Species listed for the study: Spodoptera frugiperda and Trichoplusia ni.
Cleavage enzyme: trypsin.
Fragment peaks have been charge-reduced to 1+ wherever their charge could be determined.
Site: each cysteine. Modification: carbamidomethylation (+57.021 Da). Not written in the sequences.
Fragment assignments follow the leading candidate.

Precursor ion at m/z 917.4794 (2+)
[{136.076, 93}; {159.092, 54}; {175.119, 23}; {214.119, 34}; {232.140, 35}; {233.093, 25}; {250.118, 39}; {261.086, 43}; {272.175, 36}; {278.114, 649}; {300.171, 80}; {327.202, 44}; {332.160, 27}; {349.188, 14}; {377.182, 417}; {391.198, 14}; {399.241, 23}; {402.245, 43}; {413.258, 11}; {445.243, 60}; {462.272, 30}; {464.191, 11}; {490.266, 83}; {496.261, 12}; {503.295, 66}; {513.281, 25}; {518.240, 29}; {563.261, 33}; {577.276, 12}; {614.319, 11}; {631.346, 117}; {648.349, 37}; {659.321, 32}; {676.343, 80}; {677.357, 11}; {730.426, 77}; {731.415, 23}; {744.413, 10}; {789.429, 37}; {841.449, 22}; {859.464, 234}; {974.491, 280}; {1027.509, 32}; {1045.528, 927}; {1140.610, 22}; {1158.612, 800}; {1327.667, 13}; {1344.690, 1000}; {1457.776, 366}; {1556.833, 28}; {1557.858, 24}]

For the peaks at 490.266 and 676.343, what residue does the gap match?
The two peaks differ by 186.077; this matches tryptophan (W), residue mass 186.079.

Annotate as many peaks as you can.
[(136.076, "imm(Y)"), (159.092, "imm(W)"), (175.119, "y1"), (214.119, "int. NV"), (232.140, "y2"), (250.118, "a2"), (261.086, "b2-NH3"), (272.175, "int. LW-CO"), (278.114, "b2"), (300.171, "int. LW"), (327.202, "int. NVL"), (349.188, "a3"), (377.182, "b3"), (399.241, "int. VLW"), (402.245, "y4"), (413.258, "int. LWI"), (462.272, "a4"), (490.266, "b4"), (503.295, "y5"), (513.281, "int. NVLW"), (631.346, "y6"), (648.349, "a5"), (659.321, "b5-NH3"), (676.343, "b5"), (730.426, "y7"), (789.429, "b6"), (841.449, "y8-H2O"), (859.464, "y8"), (974.491, "y9"), (1027.509, "y10-H2O"), (1045.528, "y10"), (1140.610, "y11-H2O"), (1158.612, "y11"), (1327.667, "y12-NH3"), (1344.690, "y12"), (1457.776, "y13"), (1556.833, "y14")]

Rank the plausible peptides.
{"YNVLWIADEVQTGLGR": 0.99}

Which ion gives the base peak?
m/z 1344.690 represents y12, namely the last 12 residues (WIADEVQTGLGR), charge 1+.

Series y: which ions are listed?
y1, y2, y4, y5, y6, y7, y8, y9, y10, y11, y12, y13 and y14.